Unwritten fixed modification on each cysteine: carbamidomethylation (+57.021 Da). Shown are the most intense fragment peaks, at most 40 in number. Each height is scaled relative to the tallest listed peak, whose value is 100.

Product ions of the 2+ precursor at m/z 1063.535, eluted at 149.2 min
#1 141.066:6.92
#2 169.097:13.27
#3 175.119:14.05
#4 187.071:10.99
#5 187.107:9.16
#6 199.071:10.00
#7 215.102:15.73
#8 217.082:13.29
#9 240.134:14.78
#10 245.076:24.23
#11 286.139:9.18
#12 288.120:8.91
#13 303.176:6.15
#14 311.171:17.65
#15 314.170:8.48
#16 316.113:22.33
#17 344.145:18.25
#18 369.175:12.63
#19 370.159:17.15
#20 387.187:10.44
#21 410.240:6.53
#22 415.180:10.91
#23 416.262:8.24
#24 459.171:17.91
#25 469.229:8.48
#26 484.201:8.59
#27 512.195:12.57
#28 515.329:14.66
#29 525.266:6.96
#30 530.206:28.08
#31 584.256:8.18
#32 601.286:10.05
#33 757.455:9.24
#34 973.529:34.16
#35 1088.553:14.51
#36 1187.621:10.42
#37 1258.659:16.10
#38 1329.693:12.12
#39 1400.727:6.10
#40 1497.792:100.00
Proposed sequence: AN(deam)EVDVPAAAVDSEIEVLQR, 0.98
Mods: deamidation on N2
Formula: C90H148N24O35
Intensity explained: 88%
Protein: Trigger factor (tig, B4EU52)
Protein positions: 297-316
Stretches of unproven order: A1-N2, S13-E14, I15-E16
Annotation: 169.097 int(PA), 175.119 y1, 187.071 b2, 187.107 int(VD-CO), 199.071 int(SE-H2O), 215.102 int(VD), 217.082 int(SE), 240.134 int(PAA), 245.076 int(N(deam)E), 286.139 int(AVD), 288.120 a3, 303.176 y2, 311.171 int(PAAA), 314.170 int(VDV), 316.113 b3, 344.145 int(N(deam)EV), 387.187 a4, 410.240 int(PAAAV), 415.180 b4, 416.262 y3, 459.171 int(N(deam)EVD), 512.195 b5-H2O, 515.329 y4, 525.266 int(PAAAVD), 530.206 b5, 757.455 y6, 973.529 y8, 1088.553 y9, 1187.621 y10, 1258.659 y11, 1329.693 y12, 1400.727 y13, 1497.792 y14

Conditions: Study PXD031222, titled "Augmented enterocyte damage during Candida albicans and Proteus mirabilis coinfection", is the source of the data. Organisms in this study: Candida albicans and Proteus mirabilis HI4320. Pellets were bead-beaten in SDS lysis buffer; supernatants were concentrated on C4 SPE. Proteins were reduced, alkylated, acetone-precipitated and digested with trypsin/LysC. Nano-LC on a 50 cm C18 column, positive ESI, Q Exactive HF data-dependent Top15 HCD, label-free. Cleavage enzyme: trypsin. The experiment used Q Exactive HF as its mass spectrometer.